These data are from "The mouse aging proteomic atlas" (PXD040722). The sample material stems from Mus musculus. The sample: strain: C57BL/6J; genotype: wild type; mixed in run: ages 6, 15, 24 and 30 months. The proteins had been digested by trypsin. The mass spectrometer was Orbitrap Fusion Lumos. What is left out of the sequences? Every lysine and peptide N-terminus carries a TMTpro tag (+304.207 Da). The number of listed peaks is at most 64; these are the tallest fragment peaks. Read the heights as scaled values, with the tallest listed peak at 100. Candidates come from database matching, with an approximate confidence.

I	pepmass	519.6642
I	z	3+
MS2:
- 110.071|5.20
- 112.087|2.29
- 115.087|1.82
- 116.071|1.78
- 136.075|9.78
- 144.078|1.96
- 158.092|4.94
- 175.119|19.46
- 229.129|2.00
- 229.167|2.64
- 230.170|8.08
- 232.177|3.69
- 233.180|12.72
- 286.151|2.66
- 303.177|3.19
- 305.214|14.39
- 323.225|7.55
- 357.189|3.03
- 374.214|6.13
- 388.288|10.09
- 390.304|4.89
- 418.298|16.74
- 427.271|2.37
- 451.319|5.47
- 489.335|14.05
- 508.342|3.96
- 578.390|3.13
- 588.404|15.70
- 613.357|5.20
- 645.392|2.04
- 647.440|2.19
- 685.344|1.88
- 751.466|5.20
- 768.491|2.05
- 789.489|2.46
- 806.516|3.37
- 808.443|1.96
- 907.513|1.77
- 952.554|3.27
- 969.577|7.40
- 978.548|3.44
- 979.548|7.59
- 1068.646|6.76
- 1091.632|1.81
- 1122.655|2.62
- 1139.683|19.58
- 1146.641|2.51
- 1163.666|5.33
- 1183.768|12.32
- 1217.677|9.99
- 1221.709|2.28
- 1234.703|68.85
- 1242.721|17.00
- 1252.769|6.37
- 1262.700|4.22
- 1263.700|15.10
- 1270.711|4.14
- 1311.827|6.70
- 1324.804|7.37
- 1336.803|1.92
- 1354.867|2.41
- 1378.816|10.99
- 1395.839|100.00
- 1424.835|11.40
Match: LAVYKAGAR
Conf.: 0.99
Modifications: only the fixed ones; Calculated monoisotopic mass: 1555.9695 Da; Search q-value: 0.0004; Protein: Apolipoprotein E (Apoe, P08226); Precursor neutral mass: 1555.971 Da; Residues whose order the peaks leave open: none
Ions assigned: 112.087 is Imm-R-NH3, 136.075 is Imm-Y, 158.092 is y(1)-NH3+, 175.119 is y(1)+, 229.129 is y(2)-NH3+, 286.151 is y(3)-NH3+, 303.177 is y(3)+, 305.214 is whole tag, 357.189 is y(4)-NH3+, 374.214 is y(4)+, 390.304 is a(1)+, 418.298 is b(1)+, 489.335 is b(2)+, 588.404 is b(3)+, 751.466 is b(4)+, 789.489 is y(5)-NH3+, 806.516 is y(5)+, 952.554 is y(6)-NH3+, 969.577 is y(6)+, 1068.646 is y(7)+, 1122.655 is y(8)-NH3+, 1139.683 is y(8)+, 1183.768 is b(5)+, 1311.827 is b(7)+